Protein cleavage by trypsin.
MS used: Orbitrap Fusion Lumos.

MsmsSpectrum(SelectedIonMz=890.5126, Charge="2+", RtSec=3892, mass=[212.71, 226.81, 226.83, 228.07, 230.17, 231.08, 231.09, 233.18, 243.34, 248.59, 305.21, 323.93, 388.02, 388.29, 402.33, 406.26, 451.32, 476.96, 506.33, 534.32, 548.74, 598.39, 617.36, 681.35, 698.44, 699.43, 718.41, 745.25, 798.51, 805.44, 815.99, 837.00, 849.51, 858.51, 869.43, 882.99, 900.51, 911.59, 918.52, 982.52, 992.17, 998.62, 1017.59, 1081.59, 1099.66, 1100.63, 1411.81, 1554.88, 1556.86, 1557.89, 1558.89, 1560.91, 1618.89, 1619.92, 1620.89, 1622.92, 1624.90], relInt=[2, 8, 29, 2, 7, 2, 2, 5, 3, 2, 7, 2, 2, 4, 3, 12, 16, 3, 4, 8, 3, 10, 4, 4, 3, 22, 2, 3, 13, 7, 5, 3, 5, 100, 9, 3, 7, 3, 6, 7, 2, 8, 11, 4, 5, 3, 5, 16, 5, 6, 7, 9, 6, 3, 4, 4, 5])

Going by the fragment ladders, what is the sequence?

Neutral mass 1779.011 Da (precursor m/z 890.5126, 2+).

We read the y series from the C-terminus, starting from water plus a proton (19.018):
y1 451.32: +432.30 = K(+304.21)
y2 598.39: +147.07 = F
y3 699.43: +101.04 = T
y4 798.51: +99.08 = V
y5 911.59: +113.08 = L/I
y6 998.62: +87.03 = S
y7 1099.66: +101.04 = T
How far from the last y ion to MH+? 680.36 = a gap of unknown composition

b ladder as read from the N-terminus, with a proton (1.007) as the base:
b1 406.26: +405.25 = T with the terminal +304.21
b2 534.32: +128.06 = Q
b3 681.35: +147.03 = M(+15.99)
b5 869.43: +188.08 = a gap (could be G + M, or S + T, in either order)
b6 982.52: +113.09 = L/I
b7 1081.59: +99.07 = V
Taking water and the last b ion from MH+ leaves 680.42 = a gap of unknown composition

matched_peptide = (tmtpro)-TQM(ox)TSIVTFK(tmtpro); calculated_mass = 1779.010 Da. These steps cannot tell L from I.

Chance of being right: 99%
Ion assignments:
305.21	intact tag
406.26	b1
451.32	y1
506.33	a2
534.32	b2
598.39	y2
617.36	b3-CH4SO
681.35	b3
699.43	y3
798.51	y4
858.51	prec-CH4SO++
869.43	b5
911.59	y5
918.52	b6-CH4SO
982.52	b6
998.62	y6
1017.59	b7-CH4SO
1081.59	b7
1099.66	y7